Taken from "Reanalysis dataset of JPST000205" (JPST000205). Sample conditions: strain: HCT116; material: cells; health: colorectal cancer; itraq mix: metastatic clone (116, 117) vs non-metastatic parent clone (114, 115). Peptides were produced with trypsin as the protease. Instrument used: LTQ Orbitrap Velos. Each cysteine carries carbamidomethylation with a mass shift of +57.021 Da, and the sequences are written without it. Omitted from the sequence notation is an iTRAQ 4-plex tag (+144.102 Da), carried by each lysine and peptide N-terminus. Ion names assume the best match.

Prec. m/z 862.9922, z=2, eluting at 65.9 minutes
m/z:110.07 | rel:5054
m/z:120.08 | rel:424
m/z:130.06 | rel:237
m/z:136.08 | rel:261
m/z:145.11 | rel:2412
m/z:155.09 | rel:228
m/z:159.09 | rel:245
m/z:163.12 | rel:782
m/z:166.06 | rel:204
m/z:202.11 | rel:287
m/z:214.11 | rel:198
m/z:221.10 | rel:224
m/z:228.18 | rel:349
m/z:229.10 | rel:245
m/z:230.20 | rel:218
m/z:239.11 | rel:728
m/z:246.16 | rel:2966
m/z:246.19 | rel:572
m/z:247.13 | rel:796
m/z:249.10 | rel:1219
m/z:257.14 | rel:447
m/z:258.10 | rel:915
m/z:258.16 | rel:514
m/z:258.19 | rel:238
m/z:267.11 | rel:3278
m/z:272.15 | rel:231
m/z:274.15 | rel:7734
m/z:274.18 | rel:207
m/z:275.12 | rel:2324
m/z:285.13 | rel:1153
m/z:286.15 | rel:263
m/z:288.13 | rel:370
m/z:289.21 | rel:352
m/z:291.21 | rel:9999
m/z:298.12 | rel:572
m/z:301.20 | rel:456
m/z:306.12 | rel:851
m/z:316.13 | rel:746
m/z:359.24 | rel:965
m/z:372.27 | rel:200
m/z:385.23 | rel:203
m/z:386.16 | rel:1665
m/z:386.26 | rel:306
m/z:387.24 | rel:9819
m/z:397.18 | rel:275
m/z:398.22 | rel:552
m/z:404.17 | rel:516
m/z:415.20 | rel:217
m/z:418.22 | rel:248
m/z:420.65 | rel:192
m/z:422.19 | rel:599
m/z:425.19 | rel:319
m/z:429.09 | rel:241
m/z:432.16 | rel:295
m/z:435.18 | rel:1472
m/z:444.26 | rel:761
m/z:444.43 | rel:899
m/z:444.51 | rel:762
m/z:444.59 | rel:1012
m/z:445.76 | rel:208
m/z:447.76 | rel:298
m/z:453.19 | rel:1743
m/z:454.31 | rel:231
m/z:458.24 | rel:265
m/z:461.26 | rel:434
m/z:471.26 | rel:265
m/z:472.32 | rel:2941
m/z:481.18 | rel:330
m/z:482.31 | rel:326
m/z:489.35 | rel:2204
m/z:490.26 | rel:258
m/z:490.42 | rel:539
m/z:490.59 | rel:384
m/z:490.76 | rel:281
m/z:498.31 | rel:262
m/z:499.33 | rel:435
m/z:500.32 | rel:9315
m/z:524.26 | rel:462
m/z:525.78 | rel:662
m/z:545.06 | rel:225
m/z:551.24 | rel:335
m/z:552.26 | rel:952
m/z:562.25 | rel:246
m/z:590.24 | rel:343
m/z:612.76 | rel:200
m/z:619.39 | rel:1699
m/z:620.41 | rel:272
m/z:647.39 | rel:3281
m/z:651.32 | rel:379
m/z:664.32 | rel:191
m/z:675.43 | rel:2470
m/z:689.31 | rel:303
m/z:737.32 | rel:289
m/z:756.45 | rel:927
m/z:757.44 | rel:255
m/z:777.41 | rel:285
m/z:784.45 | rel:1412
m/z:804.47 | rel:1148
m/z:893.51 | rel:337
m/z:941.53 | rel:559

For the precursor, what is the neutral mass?
Computed: 1723.970 Da. Method: (m/z − 1.00728) × 2.

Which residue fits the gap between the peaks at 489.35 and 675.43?
Here the gap is 186.08, a match for tryptophan (W) with its residue mass of 186.08.

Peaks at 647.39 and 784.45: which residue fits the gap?
The step is 137.06; histidine (H) has residue mass 137.06 and matches it.

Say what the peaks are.
291.21 y1 +K; 489.35 y3 +VV; 675.43 y4 +W; 804.47 y5 +E; 941.53 y6 +H; 471.26 y6++; 274.15 b1 +E; 387.24 b2 +L; 500.32 b3 +L; 647.39 b4 +F; 784.45 b5 +H; 461.26 b6++ +H; 525.78 b7++ +E; 372.27 y2-H2O; 482.31 b3-H2O; 246.16 a1; 359.24 a2; 472.32 a3; 619.39 a4; 756.45 a5; 239.11 internal-HE-CO; 247.13 internal-HH-CO; 249.10 internal-HE-H2O; 257.14 internal-FH-CO; 258.16 internal-WV-CO; 267.11 internal-HE; 275.12 internal-HH; 285.13 internal-FH; 286.15 internal-WV; 288.13 internal-EW-CO; 298.12 internal-EW-H2O; 316.13 internal-EW; 397.18 internal-EWV-H2O; 398.22 internal-LFH; 415.20 internal-EWV; 422.19 internal-FHH; 435.18 internal-HEW-H2O; 453.19 internal-HEW; 551.24 internal-FHHE; 552.26 internal-HEWV; 590.24 internal-HHEW; 110.07 immonium H; 120.08 immonium F; 159.09 immonium W; 145.11 cleaved tag; 757.44 a5 13C

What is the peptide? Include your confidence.
ELLFHHEWVVK (prob. 0.99)

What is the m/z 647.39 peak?
What appears at m/z 647.39 is b4, namely the first 4 residues (ELLF), charge 1+.